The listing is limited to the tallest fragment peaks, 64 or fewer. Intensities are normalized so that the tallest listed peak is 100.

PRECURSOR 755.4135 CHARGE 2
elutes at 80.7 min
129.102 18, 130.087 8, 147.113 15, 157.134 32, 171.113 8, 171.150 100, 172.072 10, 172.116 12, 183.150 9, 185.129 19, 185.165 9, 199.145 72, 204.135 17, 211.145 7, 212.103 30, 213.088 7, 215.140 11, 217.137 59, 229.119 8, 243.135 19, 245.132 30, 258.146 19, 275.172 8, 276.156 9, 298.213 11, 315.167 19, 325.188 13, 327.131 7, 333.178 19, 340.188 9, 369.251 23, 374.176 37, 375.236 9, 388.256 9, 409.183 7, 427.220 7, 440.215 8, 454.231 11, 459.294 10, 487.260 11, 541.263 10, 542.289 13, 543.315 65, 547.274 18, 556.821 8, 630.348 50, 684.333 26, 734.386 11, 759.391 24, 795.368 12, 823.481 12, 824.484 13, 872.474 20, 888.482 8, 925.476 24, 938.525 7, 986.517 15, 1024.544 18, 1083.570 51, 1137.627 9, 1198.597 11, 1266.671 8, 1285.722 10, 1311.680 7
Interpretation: VVIDPNLESPIEGK, confident
Modified residues: none
Chemical formula: C67H112N16O23
Precursor error: +2.5 ppm
Intensity explained: 57%
Cleavages seen: 11 of 13
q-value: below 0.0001
Organism: Fusobacterium nucleatum
Order not shown by the fragments: P10-I11
Interpreted peaks:
129.102 18 "y1-H2O", 130.087 8 "y1-NH3", 147.113 15 "y1", 157.134 32 "unassigned", 171.113 8 "unassigned", 171.150 100 "a2", 172.072 10 "unassigned", 172.116 12 "unassigned", 183.150 9 "internal PI-CO", 185.129 19 "unassigned", 185.165 9 "unassigned", 199.145 72 "b2", 204.135 17 "y2", 211.145 7 "internal PI", 212.103 30 "internal PN", 213.088 7 "internal DP", 215.140 11 "internal LE-CO", 217.137 59 "unassigned", 229.119 8 "internal ID", 243.135 19 "internal LE", 245.132 30 "unassigned", 258.146 19 "unassigned", 275.172 8 "unassigned", 276.156 9 "unassigned", 298.213 11 "unassigned", 315.167 19 "y3-H2O", 325.188 13 "internal PNL", 327.131 7 "internal DPN", 333.178 19 "y3", 340.188 9 "internal PIE", 369.251 23 "unassigned", 374.176 37 "unassigned", 375.236 9 "unassigned", 388.256 9 "unassigned", 409.183 7 "unassigned", 427.220 7 "internal LESP", 440.215 8 "internal IDPN", 454.231 11 "internal PNLE", 459.294 10 "unassigned", 487.260 11 "unassigned", 541.263 10 "internal PNLES", 542.289 13 "y10++", 543.315 65 "y5", 547.274 18 "unassigned", 556.821 8 "unassigned", 630.348 50 "y6", 684.333 26 "unassigned", 734.386 11 "unassigned", 759.391 24 "y7", 795.368 12 "unassigned", 823.481 12 "unassigned", 824.484 13 "unassigned", 872.474 20 "y8", 888.482 8 "unassigned", 925.476 24 "unassigned", 938.525 7 "unassigned", 986.517 15 "y9", 1024.544 18 "unassigned", 1083.570 51 "y10", 1137.627 9 "unassigned", 1198.597 11 "y11", 1266.671 8 "unassigned", 1285.722 10 "unassigned", 1311.680 7 "y12"
Likely co-fragmented peptide: MLELVLQHGVDEK/2 at m/z 755.90, with 245.132 is b2; 276.156 is y2; 374.176 is b3; 487.260 is b4; 547.274 is y5; 684.333 is y6; 925.476 is y8; 1024.544 is y9; 1137.627 is y10; 1266.671 is y11

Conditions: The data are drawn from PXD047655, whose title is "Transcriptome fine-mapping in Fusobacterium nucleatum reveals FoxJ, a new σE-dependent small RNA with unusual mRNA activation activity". Species sampled: Fusobacterium nucleatum subsp. nucleatum ATCC 23726. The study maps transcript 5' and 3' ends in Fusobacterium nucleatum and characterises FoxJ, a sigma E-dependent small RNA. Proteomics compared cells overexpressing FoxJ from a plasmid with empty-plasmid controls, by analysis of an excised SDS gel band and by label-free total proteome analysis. Sample details: strain: ATCC 23726; material: cells; genome: NZ_CP028109.1. The protease here was trypsin. Acquisition details: instrument Orbitrap Fusion, fragmentation HCD.